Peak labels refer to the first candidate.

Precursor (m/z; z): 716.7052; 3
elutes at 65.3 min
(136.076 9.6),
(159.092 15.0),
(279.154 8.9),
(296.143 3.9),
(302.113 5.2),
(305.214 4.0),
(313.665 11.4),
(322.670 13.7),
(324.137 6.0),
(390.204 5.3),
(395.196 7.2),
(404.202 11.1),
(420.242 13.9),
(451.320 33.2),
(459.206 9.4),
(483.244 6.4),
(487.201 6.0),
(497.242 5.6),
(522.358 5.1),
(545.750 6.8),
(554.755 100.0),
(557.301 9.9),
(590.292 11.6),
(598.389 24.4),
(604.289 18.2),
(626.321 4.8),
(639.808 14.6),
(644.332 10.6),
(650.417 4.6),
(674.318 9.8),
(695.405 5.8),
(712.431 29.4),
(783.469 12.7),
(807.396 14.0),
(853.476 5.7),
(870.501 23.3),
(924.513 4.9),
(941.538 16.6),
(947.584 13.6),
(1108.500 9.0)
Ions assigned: y1 451.320 | y2 598.389 | y3 712.431 | y4 783.469 | y5 870.501 | y6 941.538 | b1 420.242 | b2 557.301 | b2^2+ 279.154 | b3 644.332 | b3^2+ 322.670 | b4 807.396 | b4^2+ 404.202 | b5^2+ 497.242 | b6 1108.500 | b6^2+ 554.755 | b7^2+ 604.289 | b8^2+ 639.808 | y3-NH3 695.405 | y5-NH3 853.476 | y6-NH3 924.513 | b3-H2O 626.321 | b3-H2O^2+ 313.665 | b4-H2O^2+ 395.196 | b6-H2O^2+ 545.750 | b9-H2O^2+ 674.318 | int(WD) 302.113 | immonium Y 136.076 | immonium W 159.092 | whole tag 305.214
Assignment: [TMTpro]-DHSYWDVASANFK[TMTpro]
ID confidence: 99%
Formula: C86[13C]14H144N20[15N]4O28; Theoretical neutral mass: 2147.0933 Da; Precursor error: +0.2 ppm; Matched intensity: 86%; Protein: Brefeldin A-inhibited guanine nucleotide-exchange protein 3 (Arfgef3, Q3UGY8); Protein positions: 1513-1525

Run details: The sample is from Mus musculus. Recorded for this sample: extract: streptavidin-enriched biotinylated proteins; fraction: fraction 7. Proteins were cut into peptides with trypsin. MS2 fragmentation method: HCD.